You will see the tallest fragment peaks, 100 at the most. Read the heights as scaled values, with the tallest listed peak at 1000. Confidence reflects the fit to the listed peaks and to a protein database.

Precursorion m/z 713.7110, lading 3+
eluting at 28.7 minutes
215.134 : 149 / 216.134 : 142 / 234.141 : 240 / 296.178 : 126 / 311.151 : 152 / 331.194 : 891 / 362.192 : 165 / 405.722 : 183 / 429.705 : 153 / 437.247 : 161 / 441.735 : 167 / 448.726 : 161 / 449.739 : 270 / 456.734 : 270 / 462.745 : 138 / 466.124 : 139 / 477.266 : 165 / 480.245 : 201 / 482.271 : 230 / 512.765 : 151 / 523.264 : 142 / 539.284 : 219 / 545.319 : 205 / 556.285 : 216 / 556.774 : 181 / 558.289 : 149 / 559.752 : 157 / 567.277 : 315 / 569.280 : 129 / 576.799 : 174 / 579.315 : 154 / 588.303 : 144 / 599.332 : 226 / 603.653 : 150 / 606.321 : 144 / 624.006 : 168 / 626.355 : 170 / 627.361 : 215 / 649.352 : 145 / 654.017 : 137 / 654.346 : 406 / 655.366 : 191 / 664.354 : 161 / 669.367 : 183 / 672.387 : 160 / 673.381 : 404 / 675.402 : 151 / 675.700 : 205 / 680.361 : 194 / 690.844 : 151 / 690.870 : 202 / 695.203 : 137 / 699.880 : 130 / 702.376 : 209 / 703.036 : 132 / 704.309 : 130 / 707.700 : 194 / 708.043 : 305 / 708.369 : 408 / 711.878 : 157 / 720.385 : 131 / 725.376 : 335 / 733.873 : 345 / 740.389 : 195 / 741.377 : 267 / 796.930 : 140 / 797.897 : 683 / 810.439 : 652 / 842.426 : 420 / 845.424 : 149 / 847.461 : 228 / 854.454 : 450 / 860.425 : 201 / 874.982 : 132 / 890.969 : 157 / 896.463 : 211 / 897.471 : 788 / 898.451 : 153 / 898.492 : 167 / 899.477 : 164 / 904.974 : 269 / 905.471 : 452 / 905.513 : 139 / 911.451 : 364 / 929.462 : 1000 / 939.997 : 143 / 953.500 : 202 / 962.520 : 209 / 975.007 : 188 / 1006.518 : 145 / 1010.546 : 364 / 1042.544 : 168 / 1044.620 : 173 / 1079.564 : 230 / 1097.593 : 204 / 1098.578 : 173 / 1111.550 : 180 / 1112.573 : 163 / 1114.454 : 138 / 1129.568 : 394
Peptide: DRPITASTSLSLSHQLTPSK - almost certain
PTMs: none
Calculated monoisotopic mass: 2138.1331 Da
Precursor error: -10.3 ppm
Precursor neutral mass: 2138.111 Da
Fragment annotation: y2 234.141, y3 331.194, y5 545.319, y6 673.381, y7 810.439, y7^2 405.722, y8 897.471, y9 1010.546, y10 1097.593, y12^2 649.352, y13^2 699.880, b4 482.271, b6 654.346, b7 741.377, b8 842.426, b9 929.462, b10 1042.544, b11 1129.568, b14^2 733.873, b15^2 797.897, b16^2 854.454, b17^2 904.974, b18^2 953.500, y2-H2O 216.134, y6-H2O 655.366, y10-H2O 1079.564, y13-H2O^2 690.870, b7-H2O^2 362.192, b9-H2O 911.451, b10-H2O^2 512.765, b11-H2O 1111.550, b11-NH3 1112.573, b11-H2O^2 556.285, b11-NH3^2 556.774, b14-NH3^2 725.376, b16-H2O^2 845.424, b17-NH3^2 896.463, a6 626.355, prec-H2O^3 707.700, prec-NH3^3 708.043, b17^2 13C 905.471

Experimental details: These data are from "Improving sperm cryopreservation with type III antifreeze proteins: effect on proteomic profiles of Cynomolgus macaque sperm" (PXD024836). Sample details: organism: Macaca fascicularis; material: sperm. Proteolysis: trypsin. Measured on timsTOF Pro.